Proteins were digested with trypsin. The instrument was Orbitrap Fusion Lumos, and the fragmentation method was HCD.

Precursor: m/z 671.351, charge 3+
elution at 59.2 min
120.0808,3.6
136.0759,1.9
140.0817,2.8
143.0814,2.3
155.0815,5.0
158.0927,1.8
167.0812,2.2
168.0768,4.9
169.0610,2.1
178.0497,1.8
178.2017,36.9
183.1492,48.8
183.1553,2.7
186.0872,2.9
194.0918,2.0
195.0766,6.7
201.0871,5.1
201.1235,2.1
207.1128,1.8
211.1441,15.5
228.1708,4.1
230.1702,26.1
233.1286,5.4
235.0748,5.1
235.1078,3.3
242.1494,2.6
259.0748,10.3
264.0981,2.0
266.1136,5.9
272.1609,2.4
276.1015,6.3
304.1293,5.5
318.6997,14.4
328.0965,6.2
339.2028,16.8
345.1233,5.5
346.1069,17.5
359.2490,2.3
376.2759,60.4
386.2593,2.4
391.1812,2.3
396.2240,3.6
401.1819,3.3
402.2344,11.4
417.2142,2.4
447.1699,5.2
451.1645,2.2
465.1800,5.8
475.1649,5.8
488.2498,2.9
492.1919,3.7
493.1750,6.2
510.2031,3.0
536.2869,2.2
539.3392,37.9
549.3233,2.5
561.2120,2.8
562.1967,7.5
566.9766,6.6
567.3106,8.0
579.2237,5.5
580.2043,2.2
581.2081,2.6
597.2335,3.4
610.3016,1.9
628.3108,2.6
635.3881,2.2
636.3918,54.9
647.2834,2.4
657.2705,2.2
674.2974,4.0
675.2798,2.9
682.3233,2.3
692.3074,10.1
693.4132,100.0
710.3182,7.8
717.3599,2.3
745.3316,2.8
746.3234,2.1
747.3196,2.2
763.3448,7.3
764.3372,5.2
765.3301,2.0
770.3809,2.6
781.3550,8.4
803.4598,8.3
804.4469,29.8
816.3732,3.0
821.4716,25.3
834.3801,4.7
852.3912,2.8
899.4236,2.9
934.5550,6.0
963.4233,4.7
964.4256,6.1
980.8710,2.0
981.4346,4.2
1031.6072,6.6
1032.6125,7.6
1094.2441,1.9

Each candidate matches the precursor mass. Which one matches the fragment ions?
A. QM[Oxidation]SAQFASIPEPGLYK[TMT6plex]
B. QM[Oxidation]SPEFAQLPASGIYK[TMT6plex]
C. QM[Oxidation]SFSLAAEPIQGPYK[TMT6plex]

C

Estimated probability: 0.99
What each peak is:
Imm-F	120.0808
Imm-Y	136.0759
AA internal	143.0814
GP internal	155.0815
QG-28 internal	158.0927
PI-28 internal	183.1492
QG internal	186.0872
AE internal	201.0871
SL internal	201.1235
SF-28 internal	207.1128
PI internal	211.1441
whole tag	230.1702
M[Oxidation]S internal	235.0748
SF internal	235.1078
IQ internal	242.1494
b2-17	259.0748
SLA internal	272.1609
b2	276.1015
y3(2+)	318.6997
PIQ internal	339.2028
b3-18	345.1233
b3-17	346.1069
y1-17	359.2490
y1	376.2759
PIQG internal	396.2240
b4-18	492.1919
b4-17	493.1750
b4	510.2031
y2	539.3392
b5-18	579.2237
b5-17	580.2043
b5	597.2335
y3	636.3918
a6	682.3233
b6-18	692.3074
y4	693.4132
b6	710.3182
b7-64	717.3599
b7-18	763.3448
b7	781.3550
y5-17	804.4469
y5	821.4716
b8-18	834.3801
b8	852.3912
y6	934.5550
b9-18	963.4233
b9	981.4346
y7	1031.6072
y7 13C	1032.6125